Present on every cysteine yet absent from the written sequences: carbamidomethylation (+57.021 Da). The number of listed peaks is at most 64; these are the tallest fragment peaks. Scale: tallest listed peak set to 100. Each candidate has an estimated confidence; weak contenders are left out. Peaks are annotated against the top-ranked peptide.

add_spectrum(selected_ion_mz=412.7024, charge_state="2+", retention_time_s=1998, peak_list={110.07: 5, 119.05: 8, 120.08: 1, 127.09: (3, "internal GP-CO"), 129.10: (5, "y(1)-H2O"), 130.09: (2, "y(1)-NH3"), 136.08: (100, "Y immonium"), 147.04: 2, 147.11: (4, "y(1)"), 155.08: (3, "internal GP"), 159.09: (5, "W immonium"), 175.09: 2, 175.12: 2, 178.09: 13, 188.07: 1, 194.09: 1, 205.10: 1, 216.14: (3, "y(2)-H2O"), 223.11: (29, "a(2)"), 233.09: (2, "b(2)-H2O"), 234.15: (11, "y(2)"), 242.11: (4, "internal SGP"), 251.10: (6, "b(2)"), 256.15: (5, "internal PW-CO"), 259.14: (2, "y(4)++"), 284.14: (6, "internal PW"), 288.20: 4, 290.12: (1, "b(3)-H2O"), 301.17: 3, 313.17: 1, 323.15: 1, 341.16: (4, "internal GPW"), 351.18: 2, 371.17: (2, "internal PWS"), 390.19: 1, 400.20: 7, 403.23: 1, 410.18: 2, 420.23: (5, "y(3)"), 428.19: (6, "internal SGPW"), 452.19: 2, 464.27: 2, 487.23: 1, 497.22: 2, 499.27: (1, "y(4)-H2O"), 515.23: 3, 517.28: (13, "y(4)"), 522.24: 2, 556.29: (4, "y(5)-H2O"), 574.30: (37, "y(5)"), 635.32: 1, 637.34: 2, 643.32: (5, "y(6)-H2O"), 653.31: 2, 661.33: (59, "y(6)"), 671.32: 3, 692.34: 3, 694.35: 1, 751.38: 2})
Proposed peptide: YSGPWSK [99%]
PTMs: none
Share of listed intensity explained: 80%
Bonds covered: 6 of 6
Protein match: Two pore channel protein 2 (TPCN2, Q8NHX9)
Neutral mass: 823.390 Da
Order taken from the database: none

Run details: The sample was prepared from Homo sapiens. The digestion used trypsin. Precursor fragmentation: HCD.